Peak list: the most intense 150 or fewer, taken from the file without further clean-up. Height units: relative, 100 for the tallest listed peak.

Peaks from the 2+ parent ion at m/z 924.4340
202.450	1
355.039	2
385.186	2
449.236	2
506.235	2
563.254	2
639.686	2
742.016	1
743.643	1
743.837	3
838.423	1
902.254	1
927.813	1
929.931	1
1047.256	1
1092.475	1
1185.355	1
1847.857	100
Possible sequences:
1. RSFDGAQYSSGSGVSSQK (tentative, 60%)
2. another sequence or form (tentative, 40%)
Neutral mass: 1846.853 Da
Fragment matches:
449.236: y4
506.235: b4
563.254: b5
743.837: b15(2+)
1847.857: p

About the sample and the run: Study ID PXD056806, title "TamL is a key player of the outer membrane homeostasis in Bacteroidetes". This sample is of Flavobacterium johnsoniae origin. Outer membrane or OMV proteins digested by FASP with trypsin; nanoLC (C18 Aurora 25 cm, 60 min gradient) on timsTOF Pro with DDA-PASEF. Conditions of this sample: medium: CYE medium. The digest was prepared with trypsin. The peptides were measured on timsTOF Pro.